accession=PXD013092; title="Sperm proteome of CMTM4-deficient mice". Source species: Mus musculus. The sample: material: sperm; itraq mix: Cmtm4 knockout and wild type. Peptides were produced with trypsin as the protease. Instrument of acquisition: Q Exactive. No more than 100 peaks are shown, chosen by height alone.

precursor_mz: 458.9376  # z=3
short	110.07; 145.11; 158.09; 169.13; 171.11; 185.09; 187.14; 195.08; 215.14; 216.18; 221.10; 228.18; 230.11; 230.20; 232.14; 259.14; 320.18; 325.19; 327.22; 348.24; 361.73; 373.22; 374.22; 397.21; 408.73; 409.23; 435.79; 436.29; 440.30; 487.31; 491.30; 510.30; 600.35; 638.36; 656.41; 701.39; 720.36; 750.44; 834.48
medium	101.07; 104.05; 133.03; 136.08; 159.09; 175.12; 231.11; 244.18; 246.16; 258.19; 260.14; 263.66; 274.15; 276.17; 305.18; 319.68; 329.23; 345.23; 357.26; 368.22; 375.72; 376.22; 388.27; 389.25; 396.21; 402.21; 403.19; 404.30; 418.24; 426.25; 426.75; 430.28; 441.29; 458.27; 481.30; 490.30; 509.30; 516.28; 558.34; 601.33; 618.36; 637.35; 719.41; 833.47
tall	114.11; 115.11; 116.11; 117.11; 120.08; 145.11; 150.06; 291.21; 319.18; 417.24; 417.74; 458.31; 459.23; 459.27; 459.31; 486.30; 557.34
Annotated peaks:
175.12 → y1
276.17 → y2
389.25 → y3
490.30 → y4
618.36 → y5
719.41 → y6
244.18 → b1
357.26 → b2
486.30 → b3
557.34 → b4
656.41 → b5
158.09 → y1-NH3
259.14 → y2-NH3
600.35 → y5-H2O
601.33 → y5-NH3
701.39 → y6-H2O
216.18 → a1
101.07 → immonium Q
145.11 → intact tag
114.11 → tag reporter
115.11 → tag reporter
116.11 → tag reporter
117.11 → tag reporter
487.31 → b3 M+1
491.30 → y4 M+1
558.34 → b4 M+1
Rank 1: [iTRAQ4plex]-VLEAVTQTLTR
Confidence: 0.90
Modifications: an iTRAQ 4-plex tag on the N-terminus
Share of listed intensity explained: 36%
Bond coverage: 10 of 10
Source protein: Ectonucleoside triphosphate diphosphohydrolase 2 (Entpd2, O55026)
Position in protein: 139-149
Protein's organism: Mus musculus
Residues whose order the peaks leave open: none